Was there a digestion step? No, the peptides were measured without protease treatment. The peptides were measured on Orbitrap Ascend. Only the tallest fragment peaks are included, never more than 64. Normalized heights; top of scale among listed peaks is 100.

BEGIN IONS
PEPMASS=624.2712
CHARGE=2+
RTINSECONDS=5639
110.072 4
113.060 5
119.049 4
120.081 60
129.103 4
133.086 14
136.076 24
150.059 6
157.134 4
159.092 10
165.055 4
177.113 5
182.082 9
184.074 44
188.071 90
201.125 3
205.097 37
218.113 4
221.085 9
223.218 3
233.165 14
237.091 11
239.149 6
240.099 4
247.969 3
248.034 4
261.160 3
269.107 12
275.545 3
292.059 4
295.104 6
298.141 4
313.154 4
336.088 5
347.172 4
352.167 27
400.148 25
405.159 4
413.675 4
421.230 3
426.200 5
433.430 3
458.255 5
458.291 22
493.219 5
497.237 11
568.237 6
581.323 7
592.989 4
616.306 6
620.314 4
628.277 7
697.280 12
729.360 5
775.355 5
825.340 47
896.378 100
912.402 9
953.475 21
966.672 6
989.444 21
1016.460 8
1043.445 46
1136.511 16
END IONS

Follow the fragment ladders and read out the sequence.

Since the precursor at m/z 624.2712 has charge 2+, its neutral mass is 1246.528 Da.

Reading from the N-terminal end, the b series starts at a proton (1.007):
b2 269.107: +268.100 = a mass that would fit H + M
b3 400.148: +131.041 = M
b5 568.237: +168.089 = a mass that would fit A + P
b6 697.280: +129.043 = E
b7 825.340: +128.060 = Q
b8 896.378: +71.038 = A
b9 1043.445: +147.067 = F
Spacing between the final b ion and MH+ minus water: 186.08 = W

Putting the steps together: {268.100}M{168.089}EQAFW. This is not a full sequence.

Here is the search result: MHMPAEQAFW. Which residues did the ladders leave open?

The gap of 268.100 is MH, calculated 268.099.
The gap of 168.089 is PA, calculated 168.090.
The peptide's calculated mass is 1246.526 Da.

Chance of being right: 99%
Marked peaks: b8 = 896.378; immonium F = 120.081; b7 = 825.340; b9 = 1043.445; y1 = 205.097; y2 = 352.167; b3 = 400.148; b2 = 269.107; b6 = 697.280; internal PAEQA = 497.237; immonium W = 159.092; b5 = 568.237; internal PAEQ = 426.200; internal PAE = 298.141; internal QAF = 347.172; immonium H = 110.072